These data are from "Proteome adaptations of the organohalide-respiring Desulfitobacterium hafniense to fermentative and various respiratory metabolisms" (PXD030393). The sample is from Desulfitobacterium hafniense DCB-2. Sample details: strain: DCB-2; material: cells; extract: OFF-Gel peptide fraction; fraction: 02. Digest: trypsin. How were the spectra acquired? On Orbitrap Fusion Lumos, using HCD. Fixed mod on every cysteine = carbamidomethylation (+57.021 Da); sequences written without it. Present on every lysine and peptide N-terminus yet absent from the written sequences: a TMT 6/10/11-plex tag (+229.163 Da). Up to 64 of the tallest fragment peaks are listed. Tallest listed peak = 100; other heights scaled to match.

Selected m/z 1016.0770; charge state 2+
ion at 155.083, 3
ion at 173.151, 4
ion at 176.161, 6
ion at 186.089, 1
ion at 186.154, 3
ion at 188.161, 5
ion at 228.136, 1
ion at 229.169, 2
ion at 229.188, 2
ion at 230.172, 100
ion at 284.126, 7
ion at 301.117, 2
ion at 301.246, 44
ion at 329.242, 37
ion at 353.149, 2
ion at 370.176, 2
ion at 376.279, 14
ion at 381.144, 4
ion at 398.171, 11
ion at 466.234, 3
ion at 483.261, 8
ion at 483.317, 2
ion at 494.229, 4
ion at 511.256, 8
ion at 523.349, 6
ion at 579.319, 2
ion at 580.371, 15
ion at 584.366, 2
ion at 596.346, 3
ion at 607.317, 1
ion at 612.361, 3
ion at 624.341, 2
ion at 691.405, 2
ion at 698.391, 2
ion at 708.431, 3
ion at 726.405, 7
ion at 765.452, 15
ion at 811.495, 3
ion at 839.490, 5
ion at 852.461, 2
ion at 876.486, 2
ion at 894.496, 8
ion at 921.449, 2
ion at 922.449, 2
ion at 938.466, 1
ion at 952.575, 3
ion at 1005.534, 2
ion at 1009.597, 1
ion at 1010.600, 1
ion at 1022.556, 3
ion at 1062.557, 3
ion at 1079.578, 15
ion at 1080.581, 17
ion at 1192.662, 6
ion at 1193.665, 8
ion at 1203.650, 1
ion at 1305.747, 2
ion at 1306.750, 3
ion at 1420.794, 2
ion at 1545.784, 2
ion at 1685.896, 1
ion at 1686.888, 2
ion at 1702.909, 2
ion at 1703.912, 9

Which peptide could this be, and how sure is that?
VPGENLLGQEGQGFK [very strong, 99%]

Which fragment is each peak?
intact tag: 230.172
a1: 301.246
b1: 329.242
y8 isotope: 1080.581
y8: 1079.578
y5: 765.452
y3: 580.371
y1: 376.279
internal PGEN: 398.171
internal PGENL: 511.256
y9 isotope: 1193.665
y6: 894.496
b5: 726.405
internal PGE: 284.126
y2: 523.349
y9: 1192.662
b6: 839.490
b4: 612.361
y4: 708.431
a6: 811.495
y7: 1022.556
b7: 952.575
y8-NH3: 1062.557
internal PG: 155.083
internal PGENLL: 624.341
y7-NH3: 1005.534
y6-H2O: 876.486
y14-NH3 isotope: 1686.888
y14: 1702.909
internal GEN: 301.117
y4-NH3: 691.405
a4: 584.366
b3: 483.317
y10: 1305.747
internal GQ: 186.089
internal NL: 228.136
b8 isotope: 1010.600
b8: 1009.597
y14-NH3: 1685.896